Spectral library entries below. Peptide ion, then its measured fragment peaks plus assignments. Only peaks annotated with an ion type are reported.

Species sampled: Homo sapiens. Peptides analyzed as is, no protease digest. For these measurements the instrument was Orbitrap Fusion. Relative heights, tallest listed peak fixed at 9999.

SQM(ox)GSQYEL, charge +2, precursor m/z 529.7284
(101.070 867) (Imm-Q)
(102.055 2433) (Imm-E)
(132.102 3772) (y1)
(136.076 9999) (Imm-Y)
(198.088 393) (b2-H2O)
(216.098 1350) (b2)
(243.135 4956) (y2-H2O)
(402.145 653) (b4-H2O)
(403.132 436) (b4-NH3)
(420.155 1587) (b4)
(489.178 1471) (b5-H2O)
(507.188 515) (b5)
(571.250 435) (b6-CH4SO)
(617.236 2151) (b6-H2O)
(635.247 1371) (b6)
(798.305 564) (b7)
Certainty: 99%

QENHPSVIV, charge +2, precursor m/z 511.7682
(102.055 3718) (Imm-E)
(110.072 783) (Imm-H)
(118.086 2571) (y1)
(231.171 2416) (y2)
(284.161 682) (int. PSV)
(481.218 782) (a4)
(491.200 3927) (b4-H2O)
(492.184 5674) (b4-NH3)
(509.211 2661) (b4)
(589.238 733) (b5-NH3)
(675.286 7732) (b6-H2O)
(676.270 4770) (b6-NH3)
(693.296 4162) (b6)
(764.370 3790) (a7)
(774.354 9999) (b7-H2O)
(775.340 7325) (b7-NH3)
(792.366 8940) (b7)
(887.437 826) (b8-H2O)
(888.422 1412) (b8-NH3)
(905.451 1349) (b8)
Certainty: 99%